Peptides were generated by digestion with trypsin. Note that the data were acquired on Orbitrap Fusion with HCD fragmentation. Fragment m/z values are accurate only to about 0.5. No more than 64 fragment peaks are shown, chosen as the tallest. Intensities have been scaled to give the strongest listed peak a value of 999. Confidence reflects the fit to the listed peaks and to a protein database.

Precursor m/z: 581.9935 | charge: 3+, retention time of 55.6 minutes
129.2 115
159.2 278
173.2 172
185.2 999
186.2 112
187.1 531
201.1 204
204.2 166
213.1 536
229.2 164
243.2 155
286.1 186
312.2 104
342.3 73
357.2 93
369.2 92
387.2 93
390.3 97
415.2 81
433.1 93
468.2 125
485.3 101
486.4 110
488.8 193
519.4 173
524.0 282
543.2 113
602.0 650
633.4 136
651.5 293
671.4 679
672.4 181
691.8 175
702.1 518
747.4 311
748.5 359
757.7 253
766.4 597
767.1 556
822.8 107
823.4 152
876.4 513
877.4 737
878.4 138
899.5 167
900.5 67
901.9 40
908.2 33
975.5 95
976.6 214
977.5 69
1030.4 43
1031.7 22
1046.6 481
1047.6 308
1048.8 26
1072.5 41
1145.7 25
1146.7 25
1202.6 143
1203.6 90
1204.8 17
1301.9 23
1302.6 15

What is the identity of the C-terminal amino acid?
The residue is lysine (K).

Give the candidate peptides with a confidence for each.
VLETVGVFEVPKQNGK
Conf.: firm

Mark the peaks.
  185.2 a2
  671.4 y6
  602.0 y11++
  766.4 y14++
  213.1 b2
  187.1 y2-NH3
  702.1 y13++
  1046.6 y9
  1047.6 y9 isotope
  651.5 y12++
  524.0 y9++
  672.4 y6 isotope
  899.5 y8
  204.2 y2
  823.4 y15++
  1202.6 y11
  129.2 y1-H2O
  1203.6 y11 isotope
  342.3 b3
  900.5 y8 isotope
  1145.7 y10
  1301.9 y12

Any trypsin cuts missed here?
1, on the C-terminal side of K12.

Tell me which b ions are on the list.
b2 and b3.